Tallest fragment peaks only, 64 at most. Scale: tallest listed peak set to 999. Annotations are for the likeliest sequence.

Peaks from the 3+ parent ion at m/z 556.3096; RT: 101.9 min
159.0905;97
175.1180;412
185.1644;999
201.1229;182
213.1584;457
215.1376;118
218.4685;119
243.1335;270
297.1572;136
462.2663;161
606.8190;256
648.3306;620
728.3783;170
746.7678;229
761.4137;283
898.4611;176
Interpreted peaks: y1 +R = 175.1180; y4 +STV = 462.2663; y6 +GE = 648.3306; y7 +L = 761.4137; y11(2+) = 606.8190; b2 +LV = 213.1584; a2 = 185.1644; TV internal = 201.1229; LE-CO internal = 215.1376; LE internal = 243.1335
Best hit: LVLEVSQHLGESTVR (confidence 99%)
Modified residues: none
Intensity explained: 80%
Cleavages seen: 6 of 14
Stretches of unproven order: L1-V2, L3-E4, V5-H8, G10-E11, S12-V14

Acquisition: Recorded for this sample: organism: marine phytoplankton community (marine metagenome); material: seawater particulate biomass on GFF filter; setting: coastal Antarctic surface ocean, shipboard incubation. Protease for the digest: trypsin. These spectra were measured on Orbitrap Fusion.